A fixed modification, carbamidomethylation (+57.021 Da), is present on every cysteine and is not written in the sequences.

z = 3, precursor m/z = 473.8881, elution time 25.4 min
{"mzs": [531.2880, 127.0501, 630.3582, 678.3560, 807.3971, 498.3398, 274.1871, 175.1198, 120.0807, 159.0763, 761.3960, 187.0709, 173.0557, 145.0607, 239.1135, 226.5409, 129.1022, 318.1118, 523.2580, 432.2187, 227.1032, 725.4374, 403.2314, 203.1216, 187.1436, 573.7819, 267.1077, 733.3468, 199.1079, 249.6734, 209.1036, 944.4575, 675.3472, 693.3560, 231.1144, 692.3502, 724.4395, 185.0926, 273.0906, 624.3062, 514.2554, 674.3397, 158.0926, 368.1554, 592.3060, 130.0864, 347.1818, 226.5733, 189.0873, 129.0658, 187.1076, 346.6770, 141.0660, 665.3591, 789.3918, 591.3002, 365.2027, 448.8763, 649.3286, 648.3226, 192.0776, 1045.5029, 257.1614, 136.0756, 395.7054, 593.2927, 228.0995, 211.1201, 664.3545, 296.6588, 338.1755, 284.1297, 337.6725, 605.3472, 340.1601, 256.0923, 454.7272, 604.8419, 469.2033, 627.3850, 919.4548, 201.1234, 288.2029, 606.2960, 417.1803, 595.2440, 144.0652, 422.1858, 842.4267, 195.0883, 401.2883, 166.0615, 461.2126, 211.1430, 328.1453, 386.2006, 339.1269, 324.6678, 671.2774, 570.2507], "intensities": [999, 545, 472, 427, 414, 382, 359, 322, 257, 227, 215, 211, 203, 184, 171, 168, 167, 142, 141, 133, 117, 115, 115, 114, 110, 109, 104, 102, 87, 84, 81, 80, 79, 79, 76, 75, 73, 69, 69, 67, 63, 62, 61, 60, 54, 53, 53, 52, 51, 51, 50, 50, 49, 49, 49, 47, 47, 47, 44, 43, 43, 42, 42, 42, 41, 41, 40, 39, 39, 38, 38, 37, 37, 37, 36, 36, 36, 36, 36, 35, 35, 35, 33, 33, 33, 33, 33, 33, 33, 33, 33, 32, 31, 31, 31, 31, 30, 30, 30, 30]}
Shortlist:
1. GDTTTHEFGAEVR - firm
Modifications: none | Formula: C59H90N18O23 | Calculated monoisotopic mass: 1418.6426 Da | Explained intensity: 40% | Backbone bonds with an ion: 10 of 12 | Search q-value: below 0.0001 | Protein: Uncharacterized protein (Ferpe_1924, H9UEN0) | Order not shown by the fragments: G1-D2, G9-A10
Matched peaks: 175.1198 [y(1)], 274.1871 [y(2)], 403.2314 [y(3)], 531.2880 [y(5)], 678.3560 [y(6)], 807.3971 [y(7)], 944.4575 [y(8)], 1045.5029 [y(9)], 523.2580 [y(9)++], 573.7819 [y(10)++], 624.3062 [y(11)++], 173.0557 [b(2)], 158.0926 [y(1)-NH3], 257.1614 [y(2)-NH3], 386.2006 [y(3)-NH3], 514.2554 [y(5)-NH3], 789.3918 [y(7)-H2O], 256.0923 [b(3)-H2O], 595.2440 [b(6)-H2O], 145.0607 [a(2)], 340.1601 [internal TTH], 368.1554 [internal THE], 469.2033 [internal TTHE], 120.0807 [immonium F]

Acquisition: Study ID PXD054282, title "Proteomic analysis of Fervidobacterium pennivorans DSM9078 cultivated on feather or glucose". Organism(s): Fervidobacterium pennivorans DSM 9078. The study asks which enzymes the thermophilic anaerobe Fervidobacterium pennivorans DSM 9078 uses to degrade chicken feather keratin. Cells were grown with feather or glucose as the sole carbon source, and both the cellular proteome and the exoproteome were analysed by label-free shotgun proteomics. Cleavage enzyme: trypsin. Source instrument: Orbitrap Exploris 480.